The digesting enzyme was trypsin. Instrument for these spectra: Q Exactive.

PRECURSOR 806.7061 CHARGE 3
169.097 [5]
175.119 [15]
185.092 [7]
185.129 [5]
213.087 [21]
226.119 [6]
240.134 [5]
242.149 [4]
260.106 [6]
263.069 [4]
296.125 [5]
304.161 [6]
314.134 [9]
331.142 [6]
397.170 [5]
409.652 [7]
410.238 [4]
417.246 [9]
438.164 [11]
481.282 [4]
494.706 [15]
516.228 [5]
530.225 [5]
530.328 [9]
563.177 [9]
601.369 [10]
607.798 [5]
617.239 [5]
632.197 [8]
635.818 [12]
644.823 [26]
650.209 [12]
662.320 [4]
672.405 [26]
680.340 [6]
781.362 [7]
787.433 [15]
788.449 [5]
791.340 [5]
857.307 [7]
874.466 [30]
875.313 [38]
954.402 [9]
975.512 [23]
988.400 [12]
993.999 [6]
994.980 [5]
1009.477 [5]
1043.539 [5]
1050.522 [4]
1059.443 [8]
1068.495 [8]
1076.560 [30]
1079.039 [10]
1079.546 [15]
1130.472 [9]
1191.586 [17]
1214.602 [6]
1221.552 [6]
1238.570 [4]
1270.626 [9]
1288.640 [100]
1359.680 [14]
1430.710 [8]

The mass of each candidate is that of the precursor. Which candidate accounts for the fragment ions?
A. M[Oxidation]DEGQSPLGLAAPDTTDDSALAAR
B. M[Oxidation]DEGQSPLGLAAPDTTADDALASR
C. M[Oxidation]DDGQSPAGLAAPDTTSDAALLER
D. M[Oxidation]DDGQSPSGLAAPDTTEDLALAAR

The answer is C.

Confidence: confident
Peak annotations:
175.119: y1
304.161: y2
417.246: y3
530.328: y4
601.369: y5
672.405: y6
787.433: y7
874.466: y8
975.512: y9
1076.560: y10
1191.586: y11
1288.640: y12
644.823: y12++
1359.680: y13
680.340: y13++
1430.710: y14
263.069: b2
563.177: b5
650.209: b6
875.313: b9
988.400: b10
1059.443: b11
1130.472: b12
1270.626: y12-H2O
635.818: y12-H2O++
632.197: b6-H2O
857.307: b9-H2O
169.097: internal PA
185.092: internal SP
185.129: internal LA
213.087: internal PD
226.119: internal PAG
240.134: internal AAP
242.149: internal AGL
296.125: internal PDT-H2O
314.134: internal PDT
410.238: internal PAGLA
617.239: internal PDTTSD
Probably mixed in: VC[Carbamidomethyl]AVVERVPGQPDLDFAEMQR [z=3] - b2 260.106, b3 331.142, y6 781.362, y8 1009.477, y10 1221.552